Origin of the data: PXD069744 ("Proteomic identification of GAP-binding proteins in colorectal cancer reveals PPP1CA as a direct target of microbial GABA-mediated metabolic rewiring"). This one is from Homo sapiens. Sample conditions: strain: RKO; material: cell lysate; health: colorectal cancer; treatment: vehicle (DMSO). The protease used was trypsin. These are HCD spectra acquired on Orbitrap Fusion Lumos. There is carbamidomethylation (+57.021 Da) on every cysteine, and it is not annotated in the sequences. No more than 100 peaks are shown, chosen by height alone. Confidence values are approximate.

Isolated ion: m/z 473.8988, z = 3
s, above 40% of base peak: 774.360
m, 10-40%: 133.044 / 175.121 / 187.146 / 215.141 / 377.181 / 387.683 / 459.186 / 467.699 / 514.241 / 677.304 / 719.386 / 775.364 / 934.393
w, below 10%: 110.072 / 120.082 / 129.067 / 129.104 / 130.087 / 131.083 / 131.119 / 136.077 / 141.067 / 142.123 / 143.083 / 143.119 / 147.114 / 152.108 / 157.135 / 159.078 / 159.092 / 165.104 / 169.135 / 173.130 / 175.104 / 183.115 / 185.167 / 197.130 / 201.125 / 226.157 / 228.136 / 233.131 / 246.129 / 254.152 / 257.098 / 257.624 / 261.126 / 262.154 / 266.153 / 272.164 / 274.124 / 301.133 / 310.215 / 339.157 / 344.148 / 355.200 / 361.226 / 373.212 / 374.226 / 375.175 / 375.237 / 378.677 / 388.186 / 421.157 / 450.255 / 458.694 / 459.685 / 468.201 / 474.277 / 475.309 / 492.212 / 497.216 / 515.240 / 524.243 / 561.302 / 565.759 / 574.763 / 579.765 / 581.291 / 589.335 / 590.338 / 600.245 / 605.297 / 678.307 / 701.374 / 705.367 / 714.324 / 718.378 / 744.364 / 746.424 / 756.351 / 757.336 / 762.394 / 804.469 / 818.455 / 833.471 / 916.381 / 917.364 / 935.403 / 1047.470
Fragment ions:
y1 +R 175.121
y3 +SD 377.181
y4 +H 514.241
y4++ 257.624
y5 +Y 677.304
y5++ 339.157
y6 +P 774.360
y6++ 387.683
y7 +C 934.393
y7++ 467.699
y8 +L 1047.470
y8++ 524.243
y9++ +T 574.763
b2 +GT 159.078
b3 +L 272.164
b4 +T 373.212
y4-NH3 497.216
y6-H2O 756.351
y6-NH3 757.336
y6-H2O++ 378.677
y7-H2O 916.381
y7-NH3 917.364
y7-H2O++ 458.694
y7-NH3++ 459.186
y9-H2O++ 565.759
b2-H2O 141.067
b3-H2O 254.152
b4-H2O 355.200
a2 131.083
internal TL-CO 187.146
internal TL-H2O 197.130
internal TL 215.141
internal PY-CO 233.131
internal LC-CO 246.129
internal PY 261.126
internal LC 274.124
internal YH 301.133
internal TLC 375.175
internal CPY 421.157
internal PYHSD 600.245
imm H 110.072
imm C(cam) 133.044
imm Y 136.077
y6++ 13C 388.186
y7-NH3++ 13C 459.685
y7++ 13C 468.201
y4 13C 515.240
y5 13C 678.307
y6 13C 775.364
y7 13C 935.403
Sequences that fit: {"GTLTLCPYHSDR": 0.99}
Calculated mass: 1418.6612 Da
Precursor error: +9.4 ppm
Share of listed intensity explained: 77%
Protein: 26S proteasome non-ATPase regulatory subunit 2 (PSMD2, Q13200)
Protein positions: 774-785
Taxon: Homo sapiens